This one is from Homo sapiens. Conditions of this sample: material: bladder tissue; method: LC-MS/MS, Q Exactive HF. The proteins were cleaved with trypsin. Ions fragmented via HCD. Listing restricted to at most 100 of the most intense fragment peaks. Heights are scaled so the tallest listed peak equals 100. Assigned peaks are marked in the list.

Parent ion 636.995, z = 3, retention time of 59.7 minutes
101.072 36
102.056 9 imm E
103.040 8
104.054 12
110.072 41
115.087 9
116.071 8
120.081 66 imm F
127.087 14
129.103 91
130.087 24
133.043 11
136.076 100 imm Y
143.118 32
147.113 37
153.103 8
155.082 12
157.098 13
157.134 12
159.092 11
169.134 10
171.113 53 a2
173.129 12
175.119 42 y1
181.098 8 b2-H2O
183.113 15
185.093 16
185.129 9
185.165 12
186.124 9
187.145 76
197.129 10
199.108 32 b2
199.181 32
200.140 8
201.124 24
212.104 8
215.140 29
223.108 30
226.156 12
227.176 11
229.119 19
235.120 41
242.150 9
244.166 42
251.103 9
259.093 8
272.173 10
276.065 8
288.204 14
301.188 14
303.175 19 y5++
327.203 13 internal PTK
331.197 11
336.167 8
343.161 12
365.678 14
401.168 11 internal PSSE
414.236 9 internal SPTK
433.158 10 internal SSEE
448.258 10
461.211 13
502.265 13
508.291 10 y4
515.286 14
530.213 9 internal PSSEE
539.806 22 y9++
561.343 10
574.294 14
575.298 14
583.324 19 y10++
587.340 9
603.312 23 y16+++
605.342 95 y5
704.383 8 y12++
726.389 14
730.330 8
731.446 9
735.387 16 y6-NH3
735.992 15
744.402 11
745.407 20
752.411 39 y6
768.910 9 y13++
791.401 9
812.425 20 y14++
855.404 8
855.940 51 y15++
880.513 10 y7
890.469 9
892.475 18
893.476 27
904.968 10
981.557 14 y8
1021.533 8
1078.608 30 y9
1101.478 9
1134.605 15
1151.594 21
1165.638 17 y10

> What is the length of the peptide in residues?
17 residues long.

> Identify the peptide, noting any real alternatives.
1) TPSSEEISPTKFPGLYR, 99%